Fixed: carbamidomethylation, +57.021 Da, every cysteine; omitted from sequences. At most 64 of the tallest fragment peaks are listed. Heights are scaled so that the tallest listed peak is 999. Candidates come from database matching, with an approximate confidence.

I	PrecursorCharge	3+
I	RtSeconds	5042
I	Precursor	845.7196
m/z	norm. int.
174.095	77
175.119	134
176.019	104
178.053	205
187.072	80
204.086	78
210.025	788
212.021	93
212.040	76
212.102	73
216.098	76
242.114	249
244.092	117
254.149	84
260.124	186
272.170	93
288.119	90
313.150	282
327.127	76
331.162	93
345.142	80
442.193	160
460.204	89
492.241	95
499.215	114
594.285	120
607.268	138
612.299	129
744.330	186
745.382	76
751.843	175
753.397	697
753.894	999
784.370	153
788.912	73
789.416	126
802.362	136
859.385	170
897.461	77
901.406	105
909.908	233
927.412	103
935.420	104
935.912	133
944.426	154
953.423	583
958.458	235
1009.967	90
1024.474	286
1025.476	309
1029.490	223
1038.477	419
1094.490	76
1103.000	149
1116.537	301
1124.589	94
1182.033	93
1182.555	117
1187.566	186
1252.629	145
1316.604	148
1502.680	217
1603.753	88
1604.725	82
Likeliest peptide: TASAEGLSTNTGEEASAITHDETSR
Match confidence: 99%
Monoisotopic mass: 2534.1368 Da | Error: +0.0 ppm | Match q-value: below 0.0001 | Organism: Arabidopsis thaliana | Precursor neutral mass: 2534.137 Da
Identified fragments: 175.119 [y1] | 492.241 [y4] | 607.268 [y5] | 744.330 [y6] | 958.458 [y8] | 1029.490 [y9] | 1116.537 [y10] | 1187.566 [y11] | 594.285 [y11++] | 1316.604 [y12] | 1502.680 [y14] | 751.843 [y14++] | 802.362 [y15++] | 859.385 [y16++] | 909.908 [y17++] | 953.423 [y18++] | 1009.967 [y19++] | 1038.477 [y20++] | 1103.000 [y21++] | 1182.033 [y23++] | 260.124 [b3] | 331.162 [b4] | 460.204 [b5] | 944.426 [y18-H2O++] | 1094.490 [y21-NH3++] | 242.114 [b3-H2O] | 313.150 [b4-H2O] | 442.193 [b5-H2O] | 499.215 [b6-H2O] | 612.299 [b7-H2O] | 187.072 [internal EG] | 216.098 [internal TN] | 288.119 [internal SAE] | 345.142 [internal SAEG]

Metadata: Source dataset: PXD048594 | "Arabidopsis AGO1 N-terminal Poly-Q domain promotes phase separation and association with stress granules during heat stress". Species: Arabidopsis thaliana. Recorded for this sample: material: seedlings, GFP immunoprecipitate. Digestion enzyme: trypsin. Instrument | Q Exactive Plus.